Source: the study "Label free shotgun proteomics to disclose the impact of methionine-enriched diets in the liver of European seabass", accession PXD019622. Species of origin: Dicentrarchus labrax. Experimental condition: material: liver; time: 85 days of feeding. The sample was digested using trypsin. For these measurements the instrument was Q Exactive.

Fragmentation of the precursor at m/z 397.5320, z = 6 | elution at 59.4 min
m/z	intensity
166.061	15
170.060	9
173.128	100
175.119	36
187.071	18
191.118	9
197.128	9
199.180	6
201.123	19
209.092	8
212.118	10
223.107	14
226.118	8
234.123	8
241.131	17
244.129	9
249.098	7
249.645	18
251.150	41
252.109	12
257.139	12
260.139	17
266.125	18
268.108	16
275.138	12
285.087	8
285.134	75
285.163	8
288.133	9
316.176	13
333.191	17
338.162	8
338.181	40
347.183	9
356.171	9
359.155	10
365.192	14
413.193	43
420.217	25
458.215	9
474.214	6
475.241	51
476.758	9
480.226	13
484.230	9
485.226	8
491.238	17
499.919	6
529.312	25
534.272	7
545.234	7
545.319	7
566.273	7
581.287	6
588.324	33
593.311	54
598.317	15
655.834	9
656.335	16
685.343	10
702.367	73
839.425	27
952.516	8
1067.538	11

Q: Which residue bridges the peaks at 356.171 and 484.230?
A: The peaks are 128.059 apart, matching glutamine (Q) with residue mass 128.059.

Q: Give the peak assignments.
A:
175.119: y1 +R
338.181: y2 +Y
475.241: y3 +H
588.324: y4 +I
702.367: y5 +N
839.425: y6 +H
420.217: y6++
952.516: y7 +I
476.758: y7++
1067.538: y8 +D
534.272: y8++
598.317: y9++ +K
655.834: y10++ +D
356.171: b3 +AFH
484.230: b4 +Q
458.215: y3-NH3
685.343: y5-NH3
338.162: b3-H2O
191.118: a2
359.155: internal DKD
365.192: internal IHN
413.193: internal FHQ
545.234: internal WDKD

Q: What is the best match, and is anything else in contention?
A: AFHQIGETWDKDIHNIHYR, 0.99

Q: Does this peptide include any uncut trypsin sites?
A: Yes: after K11 (1 in all).

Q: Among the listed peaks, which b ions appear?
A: b3 and b4.

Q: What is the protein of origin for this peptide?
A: Fibronectin (fn1b, A0A8C4NUH6), residues 554 to 572.